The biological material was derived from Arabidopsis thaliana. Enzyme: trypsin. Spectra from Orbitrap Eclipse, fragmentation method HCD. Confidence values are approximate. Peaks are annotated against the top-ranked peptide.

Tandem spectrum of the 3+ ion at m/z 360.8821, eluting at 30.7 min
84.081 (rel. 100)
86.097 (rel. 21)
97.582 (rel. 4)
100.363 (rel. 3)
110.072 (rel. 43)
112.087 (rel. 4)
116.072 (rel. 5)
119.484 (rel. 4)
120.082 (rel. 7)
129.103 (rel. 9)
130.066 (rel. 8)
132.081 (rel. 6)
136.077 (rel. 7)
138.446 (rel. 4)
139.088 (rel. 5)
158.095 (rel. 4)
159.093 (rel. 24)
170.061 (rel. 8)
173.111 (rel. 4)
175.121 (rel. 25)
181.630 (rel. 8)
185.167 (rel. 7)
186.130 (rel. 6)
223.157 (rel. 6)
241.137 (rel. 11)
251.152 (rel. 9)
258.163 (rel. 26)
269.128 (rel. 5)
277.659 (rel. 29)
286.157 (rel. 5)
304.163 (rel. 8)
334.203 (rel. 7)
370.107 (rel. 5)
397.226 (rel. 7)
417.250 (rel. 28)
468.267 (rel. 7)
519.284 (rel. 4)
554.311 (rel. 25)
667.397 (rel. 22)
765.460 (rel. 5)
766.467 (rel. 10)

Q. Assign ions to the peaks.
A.
* 175.12 = y1
* 304.16 = y2
* 417.25 = y3
* 554.31 = y4
* 277.66 = y4 2+
* 667.40 = y5
* 334.20 = y5 2+
* 766.47 = y6
* 158.10 = b2 2+
* 286.16 = y2-H2O
* 468.27 = y7-NH3 2+
* 397.23 = b3-NH3
* 223.16 = IH-CO internal
* 251.15 = IH internal
* 84.08 = K-NH3 immonium
* 86.10 = L/I immonium
* 110.07 = H immonium
* 112.09 = R-NH3 immonium
* 159.09 = W immonium

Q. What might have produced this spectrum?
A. KWVIHIER - high

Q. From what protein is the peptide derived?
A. Large ribosomal subunit protein uL24z (RPL26A, P51414), residues 76 to 83 (shared; other genes: 2).